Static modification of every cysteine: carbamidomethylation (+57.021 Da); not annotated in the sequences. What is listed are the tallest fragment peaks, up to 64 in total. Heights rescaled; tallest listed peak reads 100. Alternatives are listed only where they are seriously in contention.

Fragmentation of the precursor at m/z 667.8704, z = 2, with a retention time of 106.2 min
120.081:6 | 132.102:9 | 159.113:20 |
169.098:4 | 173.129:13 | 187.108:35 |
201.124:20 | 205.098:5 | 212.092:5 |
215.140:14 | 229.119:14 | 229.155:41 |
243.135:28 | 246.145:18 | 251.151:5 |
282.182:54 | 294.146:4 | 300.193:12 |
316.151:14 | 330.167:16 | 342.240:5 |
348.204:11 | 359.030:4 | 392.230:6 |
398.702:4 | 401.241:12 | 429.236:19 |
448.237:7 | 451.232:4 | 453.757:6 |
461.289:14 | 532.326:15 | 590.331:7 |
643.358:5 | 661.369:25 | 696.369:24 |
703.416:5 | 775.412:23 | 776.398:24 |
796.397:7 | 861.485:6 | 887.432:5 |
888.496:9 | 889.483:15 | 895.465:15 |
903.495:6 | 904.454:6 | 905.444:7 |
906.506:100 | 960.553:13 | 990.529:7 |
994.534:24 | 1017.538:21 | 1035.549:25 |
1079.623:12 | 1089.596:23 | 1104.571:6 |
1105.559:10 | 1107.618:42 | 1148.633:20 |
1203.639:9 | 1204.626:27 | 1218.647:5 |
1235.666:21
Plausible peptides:
1. VSLEPIHLAENL	almost certain, 99%
Mods: none
Molecular formula: C60H99N15O19
Calculated mass: 1333.7242 Da
Mass error: +1.6 ppm
Cleavages seen: 8 of 11
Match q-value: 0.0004
Species: Homo sapiens
Observed mass: 1333.726 Da
Annotation:
mz,ion
132.102,y1
159.113,a2
169.098,b2-H2O
173.129,int SL-CO
187.108,b2
201.124,int SL
215.140,int LE-CO
229.119,y2-NH3
243.135,int LE
246.145,y2
251.151,int IH
282.182,b3-H2O
300.193,b3
330.167,int SLE
348.204,int PIH
401.241,a4
429.236,b4
451.232,int HLAE
453.757,y8^2
461.289,int PIHL
532.326,int PIHLA
661.369,int PIHLAE
696.369,y6
888.496,y8-H2O
889.483,y8-NH3
906.506,y8
960.553,b9
1017.538,y9-H2O
1035.549,y9
1089.596,b10
1148.633,y10
1203.639,b11
1218.647,y11-NH3
1235.666,y11

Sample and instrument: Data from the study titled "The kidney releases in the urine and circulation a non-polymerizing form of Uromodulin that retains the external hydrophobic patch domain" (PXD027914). Sample origin: Homo sapiens. The protein sample was treated with chymotrypsin for digestion. The technique used to fragment the peptides was HCD.